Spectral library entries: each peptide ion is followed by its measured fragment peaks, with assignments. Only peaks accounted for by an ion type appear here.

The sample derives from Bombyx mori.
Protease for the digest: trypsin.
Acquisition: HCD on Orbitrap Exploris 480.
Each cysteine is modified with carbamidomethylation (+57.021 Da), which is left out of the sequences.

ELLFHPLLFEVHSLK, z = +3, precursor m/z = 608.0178
Masse 215.1403 Int. 100 (a2)
Masse 225.1257 Int. 12 (b2-H2O)
Masse 243.1341 Int. 25 (b2)
Masse 260.1989 Int. 12 (y2)
Masse 338.2083 Int. 9 (b3-H2O)
Masse 347.2318 Int. 23 (y3)
Masse 366.1796 Int. 8 (int EVH)
Masse 398.2231 Int. 35 (int LFH)
Masse 466.2844 Int. 7 (y4-H2O)
Masse 484.2906 Int. 37 (y4)
Masse 583.3596 Int. 30 (y5)
Masse 591.8517 Int. 11 (y10(2+))
Masse 622.3396 Int. 32 (b5-H2O)
Masse 651.8751 Int. 8 (y11-NH3(2+))
Masse 660.3798 Int. 9 (y11(2+))
Masse 712.4039 Int. 33 (y6)
Masse 719.3854 Int. 10 (b6-H2O)
Masse 832.4781 Int. 34 (b7-H2O)
Masse 859.4722 Int. 40 (y7)
Masse 945.5617 Int. 26 (b8-H2O)
Masse 972.5616 Int. 20 (y8)
Masse 1085.6473 Int. 7 (y9)
Masse 1182.6971 Int. 61 (y10)
Masse 1221.6770 Int. 7 (b10-H2O)
ID confidence: very strong, 99%

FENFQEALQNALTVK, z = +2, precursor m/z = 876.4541
Masse 173.1289 Int. 9 (int TV-CO)
Masse 201.1250 Int. 13 (int TV)
Masse 226.0828 Int. 10 (int EN-H2O)
Masse 230.1144 Int. 7 (int QE-CO)
Masse 234.1252 Int. 42 (int NF-CO)
Masse 242.1509 Int. 9 (int LQ)
Masse 243.1094 Int. 6 (int QN)
Masse 244.0947 Int. 16 (int EN)
Masse 246.1828 Int. 23 (y2)
Masse 249.1251 Int. 68 (a2)
Masse 258.1096 Int. 17 (int QE)
Masse 259.1094 Int. 8 (b2-H2O)
Masse 262.1206 Int. 23 (int NF)
Masse 276.1364 Int. 26 (int FQ)
Masse 277.1201 Int. 100 (b2)
Masse 329.1490 Int. 14 (int QEA)
Masse 347.2308 Int. 53 (y3)
Masse 373.1519 Int. 24 (b3-H2O)
Masse 390.1790 Int. 20 (int NFQ)
Masse 391.1640 Int. 85 (b3)
Masse 405.1772 Int. 11 (int FQE)
Masse 427.2333 Int. 10 (int ALQN)
Masse 460.3170 Int. 24 (y4)
Masse 510.2354 Int. 28 (a4)
Masse 519.2219 Int. 10 (int ENFQ)
Masse 520.2185 Int. 7 (b4-H2O)
Masse 531.3554 Int. 21 (y5)
Masse 538.2344 Int. 24 (b4)
Masse 645.3984 Int. 36 (y6)
Masse 649.2648 Int. 12 (b5-NH3)
Masse 666.2982 Int. 7 (b5)
Masse 755.4535 Int. 6 (y7-H2O)
Masse 756.4365 Int. 19 (y7-NH3)
Masse 773.4556 Int. 47 (y7)
Masse 778.3133 Int. 7 (b6-NH3)
Masse 849.3505 Int. 6 (b7-NH3)
Masse 886.5422 Int. 52 (y8)
Masse 957.5811 Int. 77 (y9)
Masse 1068.6111 Int. 13 (y10-H2O)
Masse 1069.5981 Int. 7 (y10-NH3)
Masse 1086.6222 Int. 86 (y10)
Masse 1196.6837 Int. 6 (y11-H2O)
Masse 1197.6570 Int. 32 (y11-NH3)
Masse 1214.6812 Int. 50 (y11)
Masse 1361.7554 Int. 21 (y12)
ID confidence: very strong, 99%